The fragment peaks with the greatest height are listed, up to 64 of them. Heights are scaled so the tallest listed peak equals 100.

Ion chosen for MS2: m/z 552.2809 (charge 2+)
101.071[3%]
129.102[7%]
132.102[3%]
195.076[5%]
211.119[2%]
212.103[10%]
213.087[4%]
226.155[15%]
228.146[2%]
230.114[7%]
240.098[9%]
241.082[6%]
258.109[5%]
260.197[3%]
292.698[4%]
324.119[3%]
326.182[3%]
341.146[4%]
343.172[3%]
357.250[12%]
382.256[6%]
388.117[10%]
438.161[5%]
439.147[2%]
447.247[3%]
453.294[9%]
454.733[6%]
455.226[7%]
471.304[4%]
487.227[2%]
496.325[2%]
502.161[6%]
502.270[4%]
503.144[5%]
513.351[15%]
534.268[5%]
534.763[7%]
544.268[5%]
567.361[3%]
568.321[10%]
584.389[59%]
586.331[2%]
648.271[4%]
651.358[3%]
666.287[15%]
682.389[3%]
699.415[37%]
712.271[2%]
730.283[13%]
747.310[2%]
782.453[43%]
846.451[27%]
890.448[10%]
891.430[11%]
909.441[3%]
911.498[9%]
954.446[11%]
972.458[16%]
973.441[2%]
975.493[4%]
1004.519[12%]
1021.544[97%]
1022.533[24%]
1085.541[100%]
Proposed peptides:
1) QEM(ox)DARPKL (prob. 0.99)
Mass error: +2.9 ppm | Bond coverage: 8 of 8 | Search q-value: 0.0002 | From protein: Adaptin ear-binding coat-associated protein 1 (NECAP1, Q8NC96) | Precursor neutral mass: 1102.547 Da | Order not shown by the fragments: none
Explained peaks: y1 at 132.102, y2 at 260.197, y3 at 357.250, y4 at 513.351, y5 at 584.389, y5^2 at 292.698, y6 at 699.415, y7 at 846.451, y8 at 975.493, b2 at 258.109, b6 at 747.310, b8 at 972.458, y4-NH3 at 496.325, y5-NH3 at 567.361, y6-NH3 at 682.389, y7-CH4SO at 782.453, y8-CH4SO at 911.498, b2-H2O at 240.098, b2-NH3 at 241.082, b3-CH4SO at 341.146, b3-NH3 at 388.117, b4-H2O at 502.161, b4-NH3 at 503.144, b6-NH3 at 730.283, b8-H2O at 954.446, a1 at 101.071, a2 at 230.114, internal DAR at 343.172, internal RPK at 382.256, internal ARPK at 453.294

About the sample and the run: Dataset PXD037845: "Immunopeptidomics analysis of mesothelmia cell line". Source organism: Homo sapiens. Enzyme field: none; sample not digested. The instrument in this experiment was Orbitrap Fusion.